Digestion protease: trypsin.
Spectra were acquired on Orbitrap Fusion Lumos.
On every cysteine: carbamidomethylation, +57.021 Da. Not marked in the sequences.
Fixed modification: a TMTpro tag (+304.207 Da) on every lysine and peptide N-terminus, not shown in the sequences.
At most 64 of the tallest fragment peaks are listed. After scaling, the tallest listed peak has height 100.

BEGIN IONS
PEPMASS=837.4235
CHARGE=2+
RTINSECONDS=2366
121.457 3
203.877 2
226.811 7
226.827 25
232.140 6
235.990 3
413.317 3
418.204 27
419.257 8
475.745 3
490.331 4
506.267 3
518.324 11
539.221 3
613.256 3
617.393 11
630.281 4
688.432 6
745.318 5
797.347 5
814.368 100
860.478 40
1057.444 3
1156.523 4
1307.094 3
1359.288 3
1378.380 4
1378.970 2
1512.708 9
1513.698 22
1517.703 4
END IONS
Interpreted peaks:
- 232.140: y2
- 418.204: y4
- 630.281: y6
- 814.368: y8
- 1057.444: y11
- 1156.523: y12
- 419.257: b1
- 518.324: b2
- 617.393: b3
- 688.432: b4
- 860.478: b6
- 613.256: y6-NH3
- 797.347: y8-NH3
- 490.331: a2
Top hit: NVVAGDPSPDGQ(+0.98)GR
Estimated probability: 98%
Formula: C63[13C]7H113N19[15N]2O26; Calculated monoisotopic mass: 1672.8341 Da; Precursor mass error: -1.0 ppm; Cleavages seen: 8 of 13; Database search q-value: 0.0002